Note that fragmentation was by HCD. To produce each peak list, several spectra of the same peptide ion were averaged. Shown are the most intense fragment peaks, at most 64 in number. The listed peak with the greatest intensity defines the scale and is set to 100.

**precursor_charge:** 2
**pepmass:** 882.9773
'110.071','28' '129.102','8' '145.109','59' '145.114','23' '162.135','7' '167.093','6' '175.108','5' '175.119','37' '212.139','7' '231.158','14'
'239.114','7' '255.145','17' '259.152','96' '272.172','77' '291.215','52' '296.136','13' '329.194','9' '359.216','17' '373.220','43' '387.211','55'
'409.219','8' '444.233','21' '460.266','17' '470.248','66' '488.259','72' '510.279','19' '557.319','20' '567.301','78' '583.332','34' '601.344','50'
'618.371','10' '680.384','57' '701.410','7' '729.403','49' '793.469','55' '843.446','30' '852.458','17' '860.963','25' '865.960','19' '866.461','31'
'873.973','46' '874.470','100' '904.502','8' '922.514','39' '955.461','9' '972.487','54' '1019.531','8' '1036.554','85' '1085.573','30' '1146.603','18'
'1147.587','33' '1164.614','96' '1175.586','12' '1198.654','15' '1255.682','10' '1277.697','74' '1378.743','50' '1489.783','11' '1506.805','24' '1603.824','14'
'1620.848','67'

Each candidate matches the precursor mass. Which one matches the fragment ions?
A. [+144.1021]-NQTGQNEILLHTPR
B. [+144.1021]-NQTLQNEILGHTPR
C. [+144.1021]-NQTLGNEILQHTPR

Candidate B. Matches (b and y ions) = 11 for A, 23 for B and 13 for C.

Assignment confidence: 0.99
Peak labels:
- p-NH3++, 874.470
- y(10), 1164.614
- b(1), 259.152
- y(9), 1036.554
- y(5), 567.301
- y(2), 272.172
- y(11), 1277.697
- b(3), 488.259
- b(3)-H2O, 470.248
- tag ion, 145.109
- y(6), 680.384
- y(7), 793.469
- b(2), 387.211
- b(7), 972.487
- b(4), 601.344
- y(12), 1378.743
- b(5), 729.403
- p-H2O++, 873.973
- y(3), 373.220
- y(8), 922.514
- y(1), 175.119
- b(4)-H2O, 583.332
- y(10)-NH3, 1147.587
- b(6), 843.446
- b(8), 1085.573
- immonium H, 110.071
- y(13), 1506.805
- y(4), 510.279
- y(10)-H2O, 1146.603
- a(3), 460.266
- y(2)-NH3, 255.145
- a(2), 359.216
- b(9), 1198.654
- a(1), 231.158
- int(GHT), 296.136
- y(13)-NH3, 1489.783
- b(10), 1255.682
- b(7)-NH3, 955.461
- y(9)-NH3, 1019.531
- y(8)-H2O, 904.502
- int(LGHT), 409.219
- a(5), 701.410
- int(HT), 239.114